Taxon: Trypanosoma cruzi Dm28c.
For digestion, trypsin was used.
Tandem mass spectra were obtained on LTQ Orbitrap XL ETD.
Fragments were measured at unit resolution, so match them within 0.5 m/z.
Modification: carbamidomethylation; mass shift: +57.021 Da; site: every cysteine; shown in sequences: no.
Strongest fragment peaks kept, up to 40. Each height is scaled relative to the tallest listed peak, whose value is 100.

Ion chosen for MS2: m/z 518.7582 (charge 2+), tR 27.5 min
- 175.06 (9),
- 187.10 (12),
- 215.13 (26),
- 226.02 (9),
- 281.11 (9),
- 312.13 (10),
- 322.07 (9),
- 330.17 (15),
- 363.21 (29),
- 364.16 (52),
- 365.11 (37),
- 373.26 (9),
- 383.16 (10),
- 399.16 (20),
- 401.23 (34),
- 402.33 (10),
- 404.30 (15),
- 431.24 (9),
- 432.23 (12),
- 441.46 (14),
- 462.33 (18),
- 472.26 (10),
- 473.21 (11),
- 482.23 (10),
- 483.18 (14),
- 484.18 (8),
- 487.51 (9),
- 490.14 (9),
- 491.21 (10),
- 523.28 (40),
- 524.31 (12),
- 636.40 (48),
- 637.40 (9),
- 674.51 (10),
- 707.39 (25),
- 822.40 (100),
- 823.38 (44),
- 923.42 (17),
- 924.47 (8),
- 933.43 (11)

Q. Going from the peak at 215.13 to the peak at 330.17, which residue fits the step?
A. The step is 115.04; aspartate (D) has residue mass 115.03 and matches it.

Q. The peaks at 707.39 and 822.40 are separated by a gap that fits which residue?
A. The difference is 115.01, which corresponds to aspartate (D), residue mass 115.03.

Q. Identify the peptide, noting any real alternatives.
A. ITDALCSTR
Confidence in the match: 0.99
Could also be: none close

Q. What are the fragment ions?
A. 175.06 is y1 | 187.10 is a2 | 215.13 is b2 | 312.13 is b3-18 | 330.17 is b3 | 363.21 is y3 | 373.26 is a4 | 383.16 is b4-18 | 401.23 is b4 | 402.33 is b4 M+1 | 462.33 is y8^2 | 523.28 is y4 | 524.31 is y4 M+1 | 636.40 is y5 | 637.40 is y5 M+1 | 707.39 is y6 | 822.40 is y7 | 823.38 is y7 M+1 | 923.42 is y8 | 924.47 is y8 M+1

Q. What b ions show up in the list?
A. b2, b3 and b4.